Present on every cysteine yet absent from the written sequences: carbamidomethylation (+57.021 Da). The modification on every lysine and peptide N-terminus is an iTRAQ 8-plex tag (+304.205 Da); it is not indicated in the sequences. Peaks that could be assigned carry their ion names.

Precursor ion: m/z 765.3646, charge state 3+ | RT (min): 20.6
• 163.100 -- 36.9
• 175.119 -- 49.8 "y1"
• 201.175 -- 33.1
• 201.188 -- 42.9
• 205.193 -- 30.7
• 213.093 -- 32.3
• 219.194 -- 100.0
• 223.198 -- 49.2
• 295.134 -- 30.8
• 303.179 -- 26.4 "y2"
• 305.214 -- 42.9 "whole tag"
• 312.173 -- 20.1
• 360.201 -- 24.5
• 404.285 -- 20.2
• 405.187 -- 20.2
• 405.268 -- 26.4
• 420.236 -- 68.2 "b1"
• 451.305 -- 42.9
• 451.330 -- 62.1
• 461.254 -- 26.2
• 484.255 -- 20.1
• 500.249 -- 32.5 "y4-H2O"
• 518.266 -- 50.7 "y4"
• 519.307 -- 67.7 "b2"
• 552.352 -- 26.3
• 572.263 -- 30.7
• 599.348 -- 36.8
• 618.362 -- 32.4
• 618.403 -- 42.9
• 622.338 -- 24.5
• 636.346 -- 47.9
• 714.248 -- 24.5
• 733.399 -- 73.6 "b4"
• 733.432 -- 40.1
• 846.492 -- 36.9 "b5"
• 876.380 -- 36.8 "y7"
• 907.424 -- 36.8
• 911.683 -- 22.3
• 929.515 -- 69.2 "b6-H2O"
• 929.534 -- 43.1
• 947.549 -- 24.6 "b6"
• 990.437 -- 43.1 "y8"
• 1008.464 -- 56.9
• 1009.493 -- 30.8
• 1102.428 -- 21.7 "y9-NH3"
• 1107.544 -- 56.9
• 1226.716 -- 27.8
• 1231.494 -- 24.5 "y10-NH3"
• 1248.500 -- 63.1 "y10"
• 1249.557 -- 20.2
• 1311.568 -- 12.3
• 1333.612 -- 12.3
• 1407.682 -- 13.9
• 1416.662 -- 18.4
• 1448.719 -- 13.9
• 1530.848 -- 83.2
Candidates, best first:
1. DVVDLTVEENNEDSQQR, probability 99%
Modified residues: only the fixed ones | Chemical formula: C86[13C]7H152N27[15N]O39 | Theoretical neutral mass: 2293.0977 Da | Precursor mass error: -11.2 ppm | Matched intensity: 35% | Bonds covered: 11 of 16 | Neutral mass: 2293.072 Da | Stretches of unproven order: V3-D4, N11-D13, S14-Q15

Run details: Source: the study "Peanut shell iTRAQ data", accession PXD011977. The origin of the sample is Arachis hypogaea. Peptides were generated by digestion with trypsin. The mass spectrometer used for acquisition was TripleTOF 5600.